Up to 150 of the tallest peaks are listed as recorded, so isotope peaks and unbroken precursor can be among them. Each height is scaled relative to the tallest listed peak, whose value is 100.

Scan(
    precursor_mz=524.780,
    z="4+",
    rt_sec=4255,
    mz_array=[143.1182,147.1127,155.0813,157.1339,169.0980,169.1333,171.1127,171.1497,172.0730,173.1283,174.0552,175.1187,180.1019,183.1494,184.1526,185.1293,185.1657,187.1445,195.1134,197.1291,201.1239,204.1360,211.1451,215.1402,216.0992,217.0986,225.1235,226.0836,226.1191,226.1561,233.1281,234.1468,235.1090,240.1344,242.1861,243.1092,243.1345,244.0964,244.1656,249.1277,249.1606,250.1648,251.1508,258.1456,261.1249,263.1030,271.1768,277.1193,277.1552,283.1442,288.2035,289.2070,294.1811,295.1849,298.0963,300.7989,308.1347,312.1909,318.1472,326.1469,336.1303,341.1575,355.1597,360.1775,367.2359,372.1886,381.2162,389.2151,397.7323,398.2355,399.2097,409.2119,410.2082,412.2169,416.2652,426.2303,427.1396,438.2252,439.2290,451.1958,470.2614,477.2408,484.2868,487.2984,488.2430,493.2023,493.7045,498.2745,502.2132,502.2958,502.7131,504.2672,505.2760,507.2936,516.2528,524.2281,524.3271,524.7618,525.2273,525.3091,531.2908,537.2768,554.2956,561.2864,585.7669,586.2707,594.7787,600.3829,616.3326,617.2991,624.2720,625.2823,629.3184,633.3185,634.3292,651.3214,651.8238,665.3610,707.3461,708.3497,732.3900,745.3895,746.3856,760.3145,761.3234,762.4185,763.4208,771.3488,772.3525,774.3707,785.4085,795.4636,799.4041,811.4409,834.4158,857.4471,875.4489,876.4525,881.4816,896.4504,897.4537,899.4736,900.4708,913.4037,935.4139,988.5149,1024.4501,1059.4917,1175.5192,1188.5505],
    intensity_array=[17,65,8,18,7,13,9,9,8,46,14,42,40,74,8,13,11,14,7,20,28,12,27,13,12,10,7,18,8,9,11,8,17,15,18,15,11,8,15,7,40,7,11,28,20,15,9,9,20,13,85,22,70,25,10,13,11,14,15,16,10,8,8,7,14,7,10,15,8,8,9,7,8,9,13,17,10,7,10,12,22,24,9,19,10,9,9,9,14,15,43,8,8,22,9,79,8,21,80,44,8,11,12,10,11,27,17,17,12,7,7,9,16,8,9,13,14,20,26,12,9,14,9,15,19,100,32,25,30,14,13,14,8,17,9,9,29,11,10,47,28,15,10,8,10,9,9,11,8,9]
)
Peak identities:
147.11	y1 +K
389.22	y3 +NQ
195.11	y3^2
502.30	y4 +L
665.36	y5 +Y
762.42	y6 +P
899.47	y7 +H
1059.49	y8 +C(+57.02)
1188.55	y9 +E
594.78	y9^2
651.32	y10^2 +I
477.24	y11^3 +Q
242.19	b2 +IK
795.46	b7
398.24	b7^2
258.15	y2-NH3
372.19	y3-NH3
484.29	y4-H2O
745.39	y6-NH3
585.77	y9-H2O^2
586.27	y9-NH3^2
294.18	internal PIT-H2O
312.19	internal PIT
427.14	internal EC(+57.02)H
554.30	internal PITNQ
295.18	internal PIT-H2O M+1
651.82	y10^2 M+1
763.42	y6 M+1
900.47	y7 M+1
Sequence: IKPITNQIEC(+57.02)HPYLNQK (99%)
Calculated mass: 2095.0884 Da
Bonds covered: 11 of 16
Residues whose order the peaks leave open: I1-K2, P3-N6, N15-Q16

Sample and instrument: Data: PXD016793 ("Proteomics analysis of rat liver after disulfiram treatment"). The material is from Rattus norvegicus. Conditions of this sample: strain: Sprague-Dawley; material: liver; treatment: none (standard diet alone); dose: 0 mg/kg body weight; medium: standard diet; time: 12 weeks. The peptides come from proteins digested with trypsin. Tandem mass spectra were obtained on Q Exactive by means of HCD fragmentation.